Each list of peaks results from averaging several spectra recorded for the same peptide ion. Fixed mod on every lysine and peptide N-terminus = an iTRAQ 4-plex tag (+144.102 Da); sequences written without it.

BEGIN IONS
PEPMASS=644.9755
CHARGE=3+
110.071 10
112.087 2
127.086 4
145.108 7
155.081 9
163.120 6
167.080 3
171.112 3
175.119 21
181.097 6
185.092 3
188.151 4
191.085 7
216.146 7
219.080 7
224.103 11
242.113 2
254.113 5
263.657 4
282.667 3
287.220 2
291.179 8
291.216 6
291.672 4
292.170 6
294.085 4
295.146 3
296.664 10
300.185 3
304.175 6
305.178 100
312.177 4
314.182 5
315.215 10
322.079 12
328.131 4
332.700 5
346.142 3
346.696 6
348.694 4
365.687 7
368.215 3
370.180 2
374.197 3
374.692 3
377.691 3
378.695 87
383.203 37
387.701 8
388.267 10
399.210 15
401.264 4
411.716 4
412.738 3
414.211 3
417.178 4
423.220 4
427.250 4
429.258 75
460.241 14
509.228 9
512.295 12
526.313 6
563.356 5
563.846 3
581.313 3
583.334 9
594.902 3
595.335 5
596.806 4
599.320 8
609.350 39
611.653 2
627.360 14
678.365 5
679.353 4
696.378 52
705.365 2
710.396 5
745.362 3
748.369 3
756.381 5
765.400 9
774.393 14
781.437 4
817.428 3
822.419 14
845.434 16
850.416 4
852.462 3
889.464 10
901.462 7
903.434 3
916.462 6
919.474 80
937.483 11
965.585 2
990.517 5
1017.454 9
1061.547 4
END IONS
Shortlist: {"AVNPTM[Oxidation]AAPGS[Phospho]PSLSHR": 0.99}
PTMs: oxidation on M6 and phosphorylation on S11 | Monoisotopic mass: 1931.9046 Da | Species: Mus musculus | Order taken from the database: P9-S11
Interpreted peaks:
175.119: y1
312.177: y2
399.210: y3
512.295: y4
599.320: y5
696.378: y6
348.694: y6++
1017.454: y9
509.228: y9++
216.146: b1
315.215: b2
429.258: b3
526.313: b4
627.360: b5
774.393: b6
845.434: b7
916.462: b8
295.146: y2-NH3
581.313: y5-H2O
678.365: y6-H2O
679.353: y6-NH3
765.400: y7-H3PO4
383.203: y7-H3PO4++
822.419: y8-H3PO4
411.716: y8-H3PO4++
919.474: y9-H3PO4
460.241: y9-H3PO4++
990.517: y10-H3PO4
1061.547: y11-H3PO4
609.350: b5-H2O
710.396: b6-CH4SO
756.381: b6-H2O
781.437: b7-CH4SO
852.462: b8-CH4SO
188.151: a1
287.220: a2
401.264: a3
817.428: a7
127.086: internal PG-CO
155.081: internal PG
167.080: internal PS-H2O
185.092: internal PS
191.085: internal M[Oxidation]A-CO
219.080: internal M[Oxidation]A
322.079: internal PGS[Phospho]
328.131: internal PTM[Oxidation]-H2O
346.142: internal PTM[Oxidation]
417.178: internal PTM[Oxidation]A
110.071: H immonium
112.087: R-NH3 immonium
145.108: tag ion

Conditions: The sample was obtained from Mus musculus. Frag. method: HCD.